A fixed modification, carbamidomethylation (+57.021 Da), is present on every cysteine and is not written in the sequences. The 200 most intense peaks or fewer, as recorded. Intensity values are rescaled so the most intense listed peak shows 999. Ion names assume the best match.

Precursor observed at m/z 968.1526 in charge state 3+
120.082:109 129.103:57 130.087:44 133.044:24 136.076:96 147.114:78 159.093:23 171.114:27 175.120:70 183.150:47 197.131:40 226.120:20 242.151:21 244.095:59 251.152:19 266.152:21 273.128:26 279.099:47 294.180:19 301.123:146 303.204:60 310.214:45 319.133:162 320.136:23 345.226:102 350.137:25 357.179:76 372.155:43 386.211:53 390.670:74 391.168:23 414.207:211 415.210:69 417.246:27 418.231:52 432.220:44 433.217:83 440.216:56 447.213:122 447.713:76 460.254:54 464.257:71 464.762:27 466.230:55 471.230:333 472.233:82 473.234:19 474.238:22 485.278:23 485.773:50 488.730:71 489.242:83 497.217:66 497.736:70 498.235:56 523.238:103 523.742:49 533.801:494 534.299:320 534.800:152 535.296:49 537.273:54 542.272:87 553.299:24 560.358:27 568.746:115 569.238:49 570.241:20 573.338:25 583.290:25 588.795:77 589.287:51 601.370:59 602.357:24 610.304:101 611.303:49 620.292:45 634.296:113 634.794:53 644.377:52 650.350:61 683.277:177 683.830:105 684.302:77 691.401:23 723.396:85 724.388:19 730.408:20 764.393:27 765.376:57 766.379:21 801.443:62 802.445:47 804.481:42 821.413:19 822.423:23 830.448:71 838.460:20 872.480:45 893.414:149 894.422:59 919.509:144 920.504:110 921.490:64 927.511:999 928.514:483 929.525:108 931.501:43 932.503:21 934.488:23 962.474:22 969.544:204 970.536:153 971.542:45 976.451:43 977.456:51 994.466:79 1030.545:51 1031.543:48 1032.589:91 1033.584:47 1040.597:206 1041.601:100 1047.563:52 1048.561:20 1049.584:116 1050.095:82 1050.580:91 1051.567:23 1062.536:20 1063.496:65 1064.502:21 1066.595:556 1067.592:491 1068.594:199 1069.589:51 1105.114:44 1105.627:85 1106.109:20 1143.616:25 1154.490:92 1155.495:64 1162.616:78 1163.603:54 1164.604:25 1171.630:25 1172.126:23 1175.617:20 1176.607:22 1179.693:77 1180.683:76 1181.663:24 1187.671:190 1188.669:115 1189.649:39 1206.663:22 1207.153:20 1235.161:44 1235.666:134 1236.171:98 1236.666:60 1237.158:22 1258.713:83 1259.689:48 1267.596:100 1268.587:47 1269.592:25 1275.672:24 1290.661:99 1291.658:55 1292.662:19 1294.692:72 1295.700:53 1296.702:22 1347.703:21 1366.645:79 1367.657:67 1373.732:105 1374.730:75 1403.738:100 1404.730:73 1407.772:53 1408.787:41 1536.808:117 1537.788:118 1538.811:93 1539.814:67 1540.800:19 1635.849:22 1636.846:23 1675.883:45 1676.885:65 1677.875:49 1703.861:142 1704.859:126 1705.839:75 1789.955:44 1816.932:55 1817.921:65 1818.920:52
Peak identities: 175.120 y1; 345.226 y3; 460.254 y4; 573.338 y5; 644.377 y6; 830.448 y7; 927.511 y8; 464.257 y8 2+; 1040.597 y9; 1187.671 y10; 1258.713 y11; 1373.732 y12; 1536.808 y13; 1635.849 y14; 569.238 b5; 683.277 b6; 390.670 b7 2+; 893.414 b8; 447.213 b8 2+; 994.466 b9; 497.736 b9 2+; 1154.490 b10; 1267.596 b11; 634.296 b11 2+; 1366.645 b12; 683.830 b12 2+; 976.451 b9-H2O; 488.730 b9-H2O 2+; 568.746 b10-H2O 2+; 962.474 parent-NH3 3+; 350.137 int. YDA; 440.216 int. DNPI; 474.238 int. TCIV; 583.290 int. PWALD; 120.082 F immonium; 133.044 C(cam) immonium; 136.076 Y immonium; 159.093 W immonium; 391.168 b7 2+ iso1; 447.713 b8 2+ iso1; 464.762 y8 2+ iso1; 498.235 b9 2+ iso1; 570.241 b5 iso1; 634.794 b11 2+ iso1; 894.422 b8 iso1; 928.514 y8 iso1; 929.525 y8 iso2; 977.456 b9-H2O iso1; 1041.601 y9 iso1; 1155.495 b10 iso1; 1188.669 y10 iso1; 1367.657 b12 iso1; 1374.730 y12 iso1; 1636.846 y14 iso1
Putative IDs:
  HQTSDNPITCIVYDAFLPWALDVAR	0.50
  HQTSDNPITCIVYDAFIPWALDVAR	0.50

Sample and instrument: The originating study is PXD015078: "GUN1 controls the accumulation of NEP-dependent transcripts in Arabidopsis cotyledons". Species: Arabidopsis thaliana. Recorded for this sample: strain: Col-0; genotype: wild type; material: seedlings (cotyledons); treatment: lincomycin; time: 6 days after sowing; extract: soluble protein fraction. Proteins were proteolysed with trypsin. Spectra from Q Exactive.